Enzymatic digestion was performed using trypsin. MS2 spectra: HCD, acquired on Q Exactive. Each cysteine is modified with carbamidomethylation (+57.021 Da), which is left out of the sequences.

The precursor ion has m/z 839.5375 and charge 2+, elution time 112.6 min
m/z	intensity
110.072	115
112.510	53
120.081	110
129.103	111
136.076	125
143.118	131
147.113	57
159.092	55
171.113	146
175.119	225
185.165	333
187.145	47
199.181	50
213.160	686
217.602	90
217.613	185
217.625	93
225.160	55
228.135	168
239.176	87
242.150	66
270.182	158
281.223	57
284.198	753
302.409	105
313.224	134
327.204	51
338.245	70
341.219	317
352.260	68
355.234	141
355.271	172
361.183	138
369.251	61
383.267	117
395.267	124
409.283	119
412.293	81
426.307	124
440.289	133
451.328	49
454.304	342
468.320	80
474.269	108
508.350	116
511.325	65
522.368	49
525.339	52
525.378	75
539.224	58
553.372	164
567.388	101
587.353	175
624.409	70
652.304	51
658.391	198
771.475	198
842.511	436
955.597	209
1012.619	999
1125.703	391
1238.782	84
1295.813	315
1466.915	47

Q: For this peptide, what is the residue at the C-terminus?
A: Arginine, i.e. R.

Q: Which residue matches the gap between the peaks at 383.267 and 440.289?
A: For a gap of 57.022, the match is glycine (G), with residue mass 57.021.

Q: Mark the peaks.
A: y1+ +R = 175.119, y3+ +GE = 361.183, y4+ +L = 474.269, y5+ +L = 587.353, y6+ +A = 658.391, y7+ +L = 771.475, y8+ +A = 842.511, y9+ +I = 955.597, y10+ +G = 1012.619, y11+ +L = 1125.703, y12+ +L = 1238.782, y13+ +G = 1295.813, b2+ +LV = 213.160, b3+ +A = 284.198, b4+ +V = 383.267, b5+ +G = 440.289, b6+ +L = 553.372, a2+ = 185.165, a4+ = 355.271, a5+ = 412.293, a6+ = 525.378, internal-VA-CO = 143.118, internal-VA = 171.113, internal-AVG = 228.135, internal-GIA = 242.150, internal-VAV = 270.182, internal-VAVG = 327.204, internal-AVGL = 341.219, internal-LGIA = 355.234, internal-IALA = 369.251

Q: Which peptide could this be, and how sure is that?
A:
#1 LVAVGLLGIALALLGER - 0.99

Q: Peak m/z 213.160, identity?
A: The ion b2+ accounts for m/z 213.160: the first 2 residues (LV), charge 1+.